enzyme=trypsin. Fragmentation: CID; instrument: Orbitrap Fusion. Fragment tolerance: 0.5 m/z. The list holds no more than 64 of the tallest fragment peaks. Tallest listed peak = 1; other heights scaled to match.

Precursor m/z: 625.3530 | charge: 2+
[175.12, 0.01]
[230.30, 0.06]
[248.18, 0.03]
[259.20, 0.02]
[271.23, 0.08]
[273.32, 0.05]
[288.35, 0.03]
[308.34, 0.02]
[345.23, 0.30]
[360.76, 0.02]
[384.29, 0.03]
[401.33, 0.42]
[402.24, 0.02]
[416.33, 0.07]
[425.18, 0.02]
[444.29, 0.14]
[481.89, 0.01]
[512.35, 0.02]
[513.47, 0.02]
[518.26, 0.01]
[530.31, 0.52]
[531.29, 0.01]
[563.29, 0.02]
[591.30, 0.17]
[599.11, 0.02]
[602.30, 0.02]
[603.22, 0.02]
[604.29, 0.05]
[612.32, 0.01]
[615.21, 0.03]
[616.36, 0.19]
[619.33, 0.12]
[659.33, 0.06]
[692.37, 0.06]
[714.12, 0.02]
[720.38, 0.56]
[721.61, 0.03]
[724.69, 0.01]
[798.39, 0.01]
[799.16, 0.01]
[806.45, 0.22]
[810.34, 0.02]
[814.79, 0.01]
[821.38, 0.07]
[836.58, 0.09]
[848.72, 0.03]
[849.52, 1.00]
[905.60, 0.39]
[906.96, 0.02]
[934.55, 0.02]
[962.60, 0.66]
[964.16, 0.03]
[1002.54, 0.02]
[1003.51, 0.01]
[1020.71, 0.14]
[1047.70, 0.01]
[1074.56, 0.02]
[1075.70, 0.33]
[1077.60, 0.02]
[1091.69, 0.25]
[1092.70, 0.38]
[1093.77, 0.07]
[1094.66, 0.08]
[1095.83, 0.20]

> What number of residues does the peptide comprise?
Peptide length = 8 residues.

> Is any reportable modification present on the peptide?
Yes - a TMT 6/10/11-plex tag on the N-terminus.

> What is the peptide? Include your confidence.
1. [TMT6plex]-DVFEEIIR [very high]

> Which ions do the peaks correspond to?
271.23 (y2-NH3), 288.35 (y2), 345.23 (b1), 384.29 (y3-NH3), 401.33 (y3), 402.24 (y3 M+1), 416.33 (a2), 444.29 (b2), 530.31 (y4), 531.29 (y4 M+1), 563.29 (a3), 591.30 (b3), 616.36 (p-H2O++), 659.33 (y5), 692.37 (a4), 720.38 (b4), 806.45 (y6), 821.38 (a5), 849.52 (b5), 905.60 (y7), 934.55 (a6), 962.60 (b6), 1075.70 (b7)

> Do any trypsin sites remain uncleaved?
Zero.